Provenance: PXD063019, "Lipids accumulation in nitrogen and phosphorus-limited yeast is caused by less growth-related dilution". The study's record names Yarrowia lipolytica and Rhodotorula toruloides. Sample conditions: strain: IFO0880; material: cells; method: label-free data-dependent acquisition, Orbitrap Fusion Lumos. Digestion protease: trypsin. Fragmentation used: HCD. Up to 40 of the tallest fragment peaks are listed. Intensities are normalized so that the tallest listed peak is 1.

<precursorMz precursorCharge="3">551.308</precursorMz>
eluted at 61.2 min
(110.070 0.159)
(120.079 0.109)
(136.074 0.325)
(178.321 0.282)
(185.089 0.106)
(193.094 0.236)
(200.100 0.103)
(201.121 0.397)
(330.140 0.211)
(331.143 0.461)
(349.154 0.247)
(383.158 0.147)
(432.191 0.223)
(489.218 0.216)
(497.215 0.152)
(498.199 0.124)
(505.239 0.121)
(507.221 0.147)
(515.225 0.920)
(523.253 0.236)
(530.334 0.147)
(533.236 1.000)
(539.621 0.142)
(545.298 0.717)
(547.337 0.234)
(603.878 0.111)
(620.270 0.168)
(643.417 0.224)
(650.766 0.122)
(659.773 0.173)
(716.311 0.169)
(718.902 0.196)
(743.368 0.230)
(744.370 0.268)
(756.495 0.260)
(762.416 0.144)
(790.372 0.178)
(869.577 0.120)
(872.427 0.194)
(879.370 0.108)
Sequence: QSDDISHILLLNRK
Chance of being right: 99%
Calculated monoisotopic mass: 1650.9053 Da | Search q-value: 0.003 | Neutral mass: 1650.902 Da | Peptide ends: one end was not made by the enzyme
Fragment assignments:
545.298 → precursor-H2O+++
756.495 → y6
547.337 → y9++
643.417 → y5
718.902 → y12++
110.070 → Imm-H
383.158 → b7-H2O++
530.334 → y4
762.416 → y13++
505.239 → b9++
869.577 → y7
603.878 → y10++
879.370 → b8-NH3